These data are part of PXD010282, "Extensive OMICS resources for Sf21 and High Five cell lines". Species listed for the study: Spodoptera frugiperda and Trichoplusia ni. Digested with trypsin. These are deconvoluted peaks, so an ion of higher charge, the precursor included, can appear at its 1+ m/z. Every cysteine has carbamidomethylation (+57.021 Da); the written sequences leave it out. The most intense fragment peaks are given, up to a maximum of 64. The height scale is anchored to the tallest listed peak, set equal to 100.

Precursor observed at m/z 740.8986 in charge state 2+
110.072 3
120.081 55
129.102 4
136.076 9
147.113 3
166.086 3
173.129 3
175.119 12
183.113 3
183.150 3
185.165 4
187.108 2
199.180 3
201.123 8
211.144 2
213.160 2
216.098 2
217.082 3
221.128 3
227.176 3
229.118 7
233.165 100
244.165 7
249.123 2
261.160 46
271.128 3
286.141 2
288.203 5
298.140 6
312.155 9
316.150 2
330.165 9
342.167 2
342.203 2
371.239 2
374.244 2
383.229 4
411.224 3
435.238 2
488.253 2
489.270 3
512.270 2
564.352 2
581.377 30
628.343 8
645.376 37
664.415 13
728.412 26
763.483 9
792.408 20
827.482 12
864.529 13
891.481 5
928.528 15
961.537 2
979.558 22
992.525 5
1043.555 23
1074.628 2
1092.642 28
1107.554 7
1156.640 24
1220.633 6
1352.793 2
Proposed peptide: FILDTVM[+15.9949]PLM[+15.9949]LR
Confidence: 99%
Mods: oxidation on M7 and oxidation on M10
Mass error: -0.2 ppm
Backbone bonds with an ion: 9 of 11
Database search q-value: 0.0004
Residues the ladder does not order: F1-I2, P8-L9
Annotated peaks:
mz,ion
175.12,y1
288.20,y2
435.24,y3
645.38,y5
792.41,y6
891.48,y7
992.53,y8
1107.55,y9
1220.63,y10
261.16,b2
374.24,b3
489.27,b4
371.24,y3-64
581.38,y5-64
628.34,y5-17
728.41,y6-64
827.48,y7-64
928.53,y8-64
488.25,y8-17^2+
1043.56,y9-64
1156.64,y10-64
233.17,a2
173.13,int TV-28
183.11,int TV-18
183.15,int PL-28
199.18,int IL-28
201.12,int TV
211.14,int PL
217.08,int DT
227.18,int IL
229.12,int LD
298.14,int DTV-18
312.16,int LDT-18
316.15,int DTV
330.17,int LDT
342.20,int ILD
120.08,Imm-F